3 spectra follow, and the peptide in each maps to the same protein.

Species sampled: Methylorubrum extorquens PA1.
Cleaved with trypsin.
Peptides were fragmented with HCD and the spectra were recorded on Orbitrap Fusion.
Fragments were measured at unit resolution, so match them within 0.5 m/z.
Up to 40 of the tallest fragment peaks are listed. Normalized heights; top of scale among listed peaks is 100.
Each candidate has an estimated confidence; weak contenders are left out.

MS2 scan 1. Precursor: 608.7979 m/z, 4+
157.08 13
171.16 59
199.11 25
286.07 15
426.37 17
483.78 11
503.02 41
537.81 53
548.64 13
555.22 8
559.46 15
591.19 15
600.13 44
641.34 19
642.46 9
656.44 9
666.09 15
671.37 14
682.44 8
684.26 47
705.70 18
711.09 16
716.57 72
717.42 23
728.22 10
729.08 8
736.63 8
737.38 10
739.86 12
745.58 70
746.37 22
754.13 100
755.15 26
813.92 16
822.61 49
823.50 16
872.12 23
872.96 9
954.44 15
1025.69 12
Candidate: VVSPGSYVHPGASVEDMYRPER
Conf.: very strong, 99%
Labelled peaks: y1-H2O at 157.08; a2 at 171.16; b2 at 199.11; b3 or y2-H2O at 286.07; y6²⁺ at 426.37; y7²⁺ at 483.78; y13³⁺ at 503.02; y14³⁺ or y8²⁺ at 548.64; y10²⁺ at 641.34; y18³⁺ at 684.26; y12²⁺ at 705.70; y19³⁺ at 716.57; y20³⁺ at 745.58; y13²⁺ at 754.13; y14²⁺ at 822.61; y15²⁺ at 872.12; y18²⁺ at 1025.69

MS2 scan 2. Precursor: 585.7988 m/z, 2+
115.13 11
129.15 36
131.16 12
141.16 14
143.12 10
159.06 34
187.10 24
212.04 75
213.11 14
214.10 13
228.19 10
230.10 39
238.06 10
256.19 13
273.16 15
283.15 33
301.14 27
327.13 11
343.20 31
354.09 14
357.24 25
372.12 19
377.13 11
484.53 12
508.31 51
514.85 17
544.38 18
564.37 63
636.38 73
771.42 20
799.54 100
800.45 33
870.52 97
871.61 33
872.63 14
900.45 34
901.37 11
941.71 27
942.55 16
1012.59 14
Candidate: ASAAAYQGYLR
Conf.: very strong, 99%
Labelled peaks: a2 at 131.16; b2-H2O at 141.16; b2 at 159.06; b3-H2O at 212.04; b3 at 230.10; a4 at 273.16; b4-H2O at 283.15; b4 at 301.14; b5 at 372.12; y4 at 508.31; y5 at 636.38; y6 at 799.54; y6 13C at 800.45; y7 at 870.52; y7 13C at 871.61; y9 at 1012.59

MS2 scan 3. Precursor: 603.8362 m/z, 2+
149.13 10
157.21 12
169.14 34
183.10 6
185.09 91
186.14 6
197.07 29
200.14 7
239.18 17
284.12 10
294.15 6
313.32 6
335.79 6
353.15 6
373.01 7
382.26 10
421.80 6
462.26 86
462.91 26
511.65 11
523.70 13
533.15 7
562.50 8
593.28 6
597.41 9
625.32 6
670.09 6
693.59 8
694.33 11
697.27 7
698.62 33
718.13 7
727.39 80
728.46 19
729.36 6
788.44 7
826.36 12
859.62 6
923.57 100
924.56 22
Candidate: IAVPVGFGQYR
Conf.: very strong, 99%
Labelled peaks: a2 at 157.21; b2 at 185.09; b3 at 284.12; y5²⁺ at 335.79; a4 at 353.15; y8²⁺ or b5-H2O at 462.26; y9²⁺ at 511.65; y6 at 727.39; y6 13C at 728.46; y7 at 826.36; y8 at 923.57; y8 13C at 924.56

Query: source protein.
Alpha-2-macroglobulin family protein (KEC54_08140, A0AAX3WL24).